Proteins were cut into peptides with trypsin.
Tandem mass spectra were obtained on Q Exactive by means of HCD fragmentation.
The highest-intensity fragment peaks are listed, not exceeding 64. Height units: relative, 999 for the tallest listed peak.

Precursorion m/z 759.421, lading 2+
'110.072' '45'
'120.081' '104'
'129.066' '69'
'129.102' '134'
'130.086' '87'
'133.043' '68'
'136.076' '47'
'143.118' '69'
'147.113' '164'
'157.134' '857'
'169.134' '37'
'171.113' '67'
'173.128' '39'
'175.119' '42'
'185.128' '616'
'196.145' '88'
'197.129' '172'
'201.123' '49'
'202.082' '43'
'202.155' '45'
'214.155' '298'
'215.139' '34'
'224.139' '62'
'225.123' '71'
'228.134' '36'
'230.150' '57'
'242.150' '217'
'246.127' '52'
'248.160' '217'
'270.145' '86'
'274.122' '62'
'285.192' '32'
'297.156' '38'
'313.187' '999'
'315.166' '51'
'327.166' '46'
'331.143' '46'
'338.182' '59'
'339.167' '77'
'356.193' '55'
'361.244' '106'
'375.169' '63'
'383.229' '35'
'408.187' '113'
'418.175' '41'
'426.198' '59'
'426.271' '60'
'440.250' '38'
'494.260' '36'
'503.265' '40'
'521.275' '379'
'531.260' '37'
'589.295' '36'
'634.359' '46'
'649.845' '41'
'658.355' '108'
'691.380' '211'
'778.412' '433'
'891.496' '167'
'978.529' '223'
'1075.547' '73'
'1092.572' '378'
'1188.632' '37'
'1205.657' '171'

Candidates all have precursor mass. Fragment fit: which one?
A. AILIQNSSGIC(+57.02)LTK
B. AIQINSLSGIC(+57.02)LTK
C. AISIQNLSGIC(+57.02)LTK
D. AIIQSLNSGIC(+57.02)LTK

The answer is AIQINSLSGIC(+57.02)LTK, option B. b and y ions matched: 8 for A, 14 for B, 10 for C and 11 for D.

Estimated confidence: 99%
Matched peaks: y1-H2O at 129.102; y1-NH3 at 130.086; immonium C(cam) at 133.043; int(GI-CO) at 143.118; y1 at 147.113; a2 at 157.134; int(GI) at 171.113; int(SL-CO) at 173.128; b2 at 185.128; int(LT-H2O) at 197.129; int(SL) at 201.123; int(NS) at 202.082; int(IQ-CO) at 214.155; int(LT) at 215.139; int(IN) at 228.134; y2-H2O at 230.150; int(IQ) at 242.150; int(IC(+57.02)-CO) at 246.127; y2 at 248.160; int(IC(+57.02)) at 274.122; a3 at 285.192; int(INS-H2O) at 297.156; b3 at 313.187; int(INS) at 315.166; int(GIC(+57.02)) at 331.143; int(QIN) at 356.193; y3 at 361.244; int(C(+57.02)LT) at 375.169; int(SGIC(+57.02)) at 418.175; b4 at 426.271; y4-H2O at 503.265; y4 at 521.275; y5 at 634.359; y12-H2O++ at 658.355; y6 at 691.380; y7 at 778.412; y8 at 891.496; y9 at 978.529; y10-NH3 at 1075.547; y10 at 1092.572; y11-NH3 at 1188.632; y11 at 1205.657